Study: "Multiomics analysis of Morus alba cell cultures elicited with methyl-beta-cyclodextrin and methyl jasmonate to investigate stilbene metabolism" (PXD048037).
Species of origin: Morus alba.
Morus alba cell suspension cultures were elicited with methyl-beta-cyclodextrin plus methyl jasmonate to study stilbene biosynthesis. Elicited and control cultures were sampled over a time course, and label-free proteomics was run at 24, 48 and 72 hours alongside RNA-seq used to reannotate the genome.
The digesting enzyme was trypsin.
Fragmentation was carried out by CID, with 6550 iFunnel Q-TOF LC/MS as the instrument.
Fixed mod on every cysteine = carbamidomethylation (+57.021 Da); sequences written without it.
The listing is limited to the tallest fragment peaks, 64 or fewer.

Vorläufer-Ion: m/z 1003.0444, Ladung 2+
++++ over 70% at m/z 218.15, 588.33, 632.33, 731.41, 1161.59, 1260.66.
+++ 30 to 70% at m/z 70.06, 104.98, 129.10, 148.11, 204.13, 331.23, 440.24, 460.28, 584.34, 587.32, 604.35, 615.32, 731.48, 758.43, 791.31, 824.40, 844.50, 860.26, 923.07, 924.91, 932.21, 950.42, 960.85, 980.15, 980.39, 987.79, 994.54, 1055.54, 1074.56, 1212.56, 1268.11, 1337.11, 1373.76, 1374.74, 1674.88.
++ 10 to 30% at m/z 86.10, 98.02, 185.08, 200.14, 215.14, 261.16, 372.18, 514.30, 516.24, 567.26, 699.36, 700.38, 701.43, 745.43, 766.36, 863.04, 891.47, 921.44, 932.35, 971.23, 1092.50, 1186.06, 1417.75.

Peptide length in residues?
It has 20 residues.

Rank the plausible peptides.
{"LFASNVLVSGMQGLGAEIAK": "very strong, 99%"}

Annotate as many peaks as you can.
L/I immonium at 86.10, y2-H2O at 200.14, y2 at 218.15, b2 at 261.16, y3 at 331.23, y4 at 460.28, b5-NH3 at 516.24, y6 at 588.33, a6 at 604.35, b6-NH3 at 615.32, b6 at 632.33, y7 at 701.43, b7 at 745.43, y8 at 758.43, b8 at 844.50, parent-NH3 2+ at 994.54, y11 at 1074.56, y12 at 1161.59, y13 at 1260.66, y14 at 1373.76, b14 at 1417.75, b17 at 1674.88

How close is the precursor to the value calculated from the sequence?
Calc. m/z 1003.0430, error +1.4 ppm.

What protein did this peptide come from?
E1 ubiquitin-activating enzyme (L484_011696, W9QTA0, Morus notabilis), residues 137 to 156; number of other genes with the same peptide: 1.